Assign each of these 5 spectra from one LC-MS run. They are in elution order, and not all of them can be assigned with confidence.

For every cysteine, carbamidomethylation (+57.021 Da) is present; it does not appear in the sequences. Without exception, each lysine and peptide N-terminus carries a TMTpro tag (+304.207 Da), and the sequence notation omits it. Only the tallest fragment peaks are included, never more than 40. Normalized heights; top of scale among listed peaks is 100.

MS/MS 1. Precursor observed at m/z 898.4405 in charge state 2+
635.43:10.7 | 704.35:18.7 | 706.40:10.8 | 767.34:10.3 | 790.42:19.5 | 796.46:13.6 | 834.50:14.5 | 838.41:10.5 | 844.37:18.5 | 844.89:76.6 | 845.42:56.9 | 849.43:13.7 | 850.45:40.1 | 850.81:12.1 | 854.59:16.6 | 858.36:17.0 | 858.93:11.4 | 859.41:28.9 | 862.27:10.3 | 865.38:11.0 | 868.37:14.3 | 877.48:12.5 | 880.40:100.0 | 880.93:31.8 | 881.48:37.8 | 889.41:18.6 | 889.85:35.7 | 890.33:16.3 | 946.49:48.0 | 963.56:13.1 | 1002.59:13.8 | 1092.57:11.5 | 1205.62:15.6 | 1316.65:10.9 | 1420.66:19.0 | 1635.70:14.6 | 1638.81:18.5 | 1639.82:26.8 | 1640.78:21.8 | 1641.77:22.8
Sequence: ASQGSDLEQNEASR (prob. 0.90)
Formula: C65[13C]7H119N21[15N]2O30
Error: -0.2 ppm
Precursor neutral mass: 1794.866 Da
Order not shown by the fragments: S2-Q3, G4-D6, Q9-R14
Explained peaks: 704.35 y6, 946.49 y8 +LE, 1205.62 y11 +GSD, 1420.66 y13 +SQ, 850.45 b6, 963.56 b7 +L, 1092.57 b8 +E, 1316.65 b10-18, 889.85 p-18^2

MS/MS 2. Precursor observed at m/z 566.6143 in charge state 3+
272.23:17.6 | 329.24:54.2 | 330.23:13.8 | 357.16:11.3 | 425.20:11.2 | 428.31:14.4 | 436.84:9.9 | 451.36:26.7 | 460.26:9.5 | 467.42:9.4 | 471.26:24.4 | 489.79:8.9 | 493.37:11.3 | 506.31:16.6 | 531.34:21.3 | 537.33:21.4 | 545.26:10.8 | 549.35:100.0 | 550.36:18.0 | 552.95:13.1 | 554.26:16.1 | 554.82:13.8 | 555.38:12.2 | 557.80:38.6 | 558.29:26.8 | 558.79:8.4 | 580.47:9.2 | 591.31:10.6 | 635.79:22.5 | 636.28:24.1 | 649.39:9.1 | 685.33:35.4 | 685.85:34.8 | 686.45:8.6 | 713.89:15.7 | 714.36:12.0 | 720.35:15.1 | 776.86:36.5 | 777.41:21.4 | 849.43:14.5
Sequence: GTGEAEEEYVGPR (prob. 0.99)
Formula: C66[13C]7H113N17[15N]2O27
Error: -1.1 ppm
Precursor neutral mass: 1696.821 Da
Order not shown by the fragments: G1-E4, A5-E8, P12-R13
Explained peaks: 272.23 y2 +PR, 329.24 y3 +G, 428.31 y4 +V, 591.31 y5 +Y, 649.39 b4, 554.26 b8^2, 636.28 b9^2 +Y, 685.33 b10^2 +V, 713.89 b11^2 +G, 545.26 b8-18^2, 425.20 y7^2 or b6^2, 489.79 y8^2 or b7^2, 720.35 y6 or b5, 849.43 y7 or b6

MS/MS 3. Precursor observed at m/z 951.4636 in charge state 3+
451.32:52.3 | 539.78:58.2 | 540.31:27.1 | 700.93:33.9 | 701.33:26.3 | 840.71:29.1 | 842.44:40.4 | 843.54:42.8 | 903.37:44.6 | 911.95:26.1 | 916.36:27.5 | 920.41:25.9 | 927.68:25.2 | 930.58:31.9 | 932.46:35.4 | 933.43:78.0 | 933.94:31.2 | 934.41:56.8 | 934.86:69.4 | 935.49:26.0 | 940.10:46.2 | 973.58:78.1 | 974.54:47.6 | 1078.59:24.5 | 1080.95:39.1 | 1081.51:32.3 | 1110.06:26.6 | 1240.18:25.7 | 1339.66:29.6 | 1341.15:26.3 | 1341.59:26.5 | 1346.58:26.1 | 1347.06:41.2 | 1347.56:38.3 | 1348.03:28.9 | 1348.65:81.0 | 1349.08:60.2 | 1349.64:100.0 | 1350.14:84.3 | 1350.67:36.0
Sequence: AEEGGGGGEGAAQGAAAEPGAGPAREPAR (prob. 0.60)
Precursor neutral mass: 2851.369 Da
Explained peaks: 1078.59 y11, 539.78 y11^2, 1349.64 y14 +AAE, 903.37 y20^2, 1081.51 y25^2, 1110.06 y26^2 +G, 1339.66 b28^2, 927.68 b19-18^2

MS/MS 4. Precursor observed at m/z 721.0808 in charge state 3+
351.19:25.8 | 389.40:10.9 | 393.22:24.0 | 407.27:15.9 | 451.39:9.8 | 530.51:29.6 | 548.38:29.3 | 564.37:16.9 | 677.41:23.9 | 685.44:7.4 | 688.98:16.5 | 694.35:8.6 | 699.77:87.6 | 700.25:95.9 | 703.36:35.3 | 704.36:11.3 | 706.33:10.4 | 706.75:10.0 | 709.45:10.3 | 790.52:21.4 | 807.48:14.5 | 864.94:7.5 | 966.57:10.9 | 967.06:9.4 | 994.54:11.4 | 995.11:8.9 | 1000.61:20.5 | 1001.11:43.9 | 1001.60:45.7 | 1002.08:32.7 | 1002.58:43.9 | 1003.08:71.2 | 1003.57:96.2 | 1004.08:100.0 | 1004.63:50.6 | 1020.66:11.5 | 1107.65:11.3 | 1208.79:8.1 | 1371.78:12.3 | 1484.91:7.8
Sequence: GAMIIYTSGTTGRPK (prob. 0.99)
Formula: C83[13C]14H163N21[15N]4O27S
Error: -0.8 ppm
Precursor neutral mass: 2160.221 Da
Order not shown by the fragments: G1-A2, G9-R13
Explained peaks: 451.39 y1 +K, 548.38 y2 +P, 1020.66 y7, 1107.65 y8 +S, 1208.79 y9 +T, 1371.78 y10 +Y, 1484.91 y11 +I, 864.94 y13^2 +MI, 564.37 b3 +GAM, 677.41 b4 +I, 790.52 b5 +I, 807.48 b13^2, 1003.57 y7-17

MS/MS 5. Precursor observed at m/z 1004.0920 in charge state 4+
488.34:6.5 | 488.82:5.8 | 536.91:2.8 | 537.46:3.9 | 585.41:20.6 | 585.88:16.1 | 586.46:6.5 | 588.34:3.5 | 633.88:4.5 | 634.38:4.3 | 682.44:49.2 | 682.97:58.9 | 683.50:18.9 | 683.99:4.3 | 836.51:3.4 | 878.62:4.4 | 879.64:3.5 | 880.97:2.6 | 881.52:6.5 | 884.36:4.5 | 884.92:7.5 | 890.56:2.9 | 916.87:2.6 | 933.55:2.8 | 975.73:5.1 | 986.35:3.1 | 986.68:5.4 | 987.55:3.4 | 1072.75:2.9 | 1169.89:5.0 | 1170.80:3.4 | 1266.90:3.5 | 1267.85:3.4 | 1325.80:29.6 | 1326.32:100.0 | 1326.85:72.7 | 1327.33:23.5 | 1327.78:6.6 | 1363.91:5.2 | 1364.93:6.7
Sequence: AVLPPTLPQPASHFPPPPPPPPLPPPPPPLAPVLLR (prob. 0.90)
Formula: C191[13C]7H307N43[15N]2O43
Error: -0.2 ppm
Precursor neutral mass: 4012.339 Da
Order not shown by the fragments: A1-L3, P4-L23, P29-R36
Explained peaks: 878.62 y8, 975.73 y9 +P, 488.34 y9^2, 1072.75 y10 +P, 536.91 y10^2, 1169.89 y11 +P, 585.41 y11^2, 1266.90 y12 +P, 1363.91 y13 +P, 682.44 y13^2, 588.34 b3 +AVL, 1325.80 b23^2, 1170.80 y11 13C, 1267.85 y12 13C

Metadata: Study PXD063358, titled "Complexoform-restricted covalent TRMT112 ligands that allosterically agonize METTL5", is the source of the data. Sample: Homo sapiens. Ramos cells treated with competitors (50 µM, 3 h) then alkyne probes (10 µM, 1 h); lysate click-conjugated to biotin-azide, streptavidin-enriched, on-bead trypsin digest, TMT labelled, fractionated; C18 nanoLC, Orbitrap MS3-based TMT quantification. The sample: strain: Ramos; material: cells; extract: streptavidin enrichment of probe-labelled proteins (protein-directed ABPP); method: TMT multiplex, MS3, Orbitrap; multiplexed conditions: DMSO or competitors FWG-1A, FWG-1B, FWG-2A, FWG-2B (50 µM, 3 h) followed by alkyne probes FWG-3A, FWG-3B, FWG-4A, FWG-4B (10 µM, 1 h); fraction: 02. Enzyme: trypsin. Fragmentation = CID. Fragment m/z values are accurate only to about 0.5.